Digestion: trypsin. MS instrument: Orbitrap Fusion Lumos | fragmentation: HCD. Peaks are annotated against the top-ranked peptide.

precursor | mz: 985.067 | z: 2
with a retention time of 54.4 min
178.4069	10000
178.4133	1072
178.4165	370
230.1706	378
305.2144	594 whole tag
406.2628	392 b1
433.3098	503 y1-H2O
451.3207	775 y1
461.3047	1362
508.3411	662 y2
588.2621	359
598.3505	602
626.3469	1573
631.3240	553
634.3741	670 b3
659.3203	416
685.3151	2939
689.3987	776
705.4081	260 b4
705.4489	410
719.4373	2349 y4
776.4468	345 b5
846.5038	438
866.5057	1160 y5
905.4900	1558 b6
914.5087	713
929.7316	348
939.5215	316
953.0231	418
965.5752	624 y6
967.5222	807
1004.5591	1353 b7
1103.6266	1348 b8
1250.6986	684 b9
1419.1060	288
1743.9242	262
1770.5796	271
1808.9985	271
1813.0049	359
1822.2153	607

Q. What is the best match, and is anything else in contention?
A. (+304.21)-TVEAAEVVFPNGK(+304.21) (confidence 99%)

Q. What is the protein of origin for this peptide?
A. Phenylalanine--tRNA ligase beta subunit (FARSB, Q9NSD9), residues 283 to 295.

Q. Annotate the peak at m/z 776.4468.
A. The signal at m/z 776.4468 corresponds to b5, namely the first 5 residues (TVEAA), charge 1+.